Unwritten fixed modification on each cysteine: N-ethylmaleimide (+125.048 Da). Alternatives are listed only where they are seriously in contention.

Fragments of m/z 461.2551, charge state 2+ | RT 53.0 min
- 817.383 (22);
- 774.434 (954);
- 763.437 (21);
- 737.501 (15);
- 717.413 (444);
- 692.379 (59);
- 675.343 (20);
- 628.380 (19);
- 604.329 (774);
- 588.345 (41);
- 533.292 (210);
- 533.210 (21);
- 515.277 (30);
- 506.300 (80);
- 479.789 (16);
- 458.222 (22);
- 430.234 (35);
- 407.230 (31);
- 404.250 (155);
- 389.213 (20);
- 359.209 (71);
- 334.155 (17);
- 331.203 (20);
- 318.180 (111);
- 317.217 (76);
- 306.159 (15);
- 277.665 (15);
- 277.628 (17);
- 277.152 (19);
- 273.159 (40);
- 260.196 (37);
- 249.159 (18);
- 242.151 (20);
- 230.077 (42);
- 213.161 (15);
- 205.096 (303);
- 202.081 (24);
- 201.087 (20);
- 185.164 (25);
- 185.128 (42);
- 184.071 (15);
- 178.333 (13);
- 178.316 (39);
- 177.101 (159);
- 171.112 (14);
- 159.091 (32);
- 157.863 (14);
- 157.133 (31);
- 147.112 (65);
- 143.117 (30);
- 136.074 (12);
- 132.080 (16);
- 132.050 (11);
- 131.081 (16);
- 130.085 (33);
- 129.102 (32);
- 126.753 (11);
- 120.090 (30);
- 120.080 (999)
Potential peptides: {"FGLAESGLK": "99%"}
Cleavages seen: 8 of 8
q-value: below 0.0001
Peptide ends: one end was not made by the enzyme
Stretches of unproven order: none
Peak assignments:
147.112: y1
260.196: y2
317.217: y3
404.250: y4
533.292: y5
604.329: y6
717.413: y7
359.209: y7 2+
774.434: y8
205.096: b2
318.180: b3
389.213: b4
129.102: y1-H2O
130.085: y1-NH3
515.277: y5-H2O
177.101: a2
143.117: internal-GL-CO
157.133: internal-LA-CO
171.112: internal-GL
185.128: internal-LA
201.087: internal-AE
242.151: internal-GLA
120.080: imm(F)

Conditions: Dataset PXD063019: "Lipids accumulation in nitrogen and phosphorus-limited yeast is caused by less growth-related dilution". Organisms in this study: Yarrowia lipolytica and Rhodotorula toruloides. Sample conditions: strain: IFO0880; material: cells; method: label-free data-dependent acquisition, Orbitrap Fusion Lumos. Cleaved with trypsin. The fragmentation method was HCD.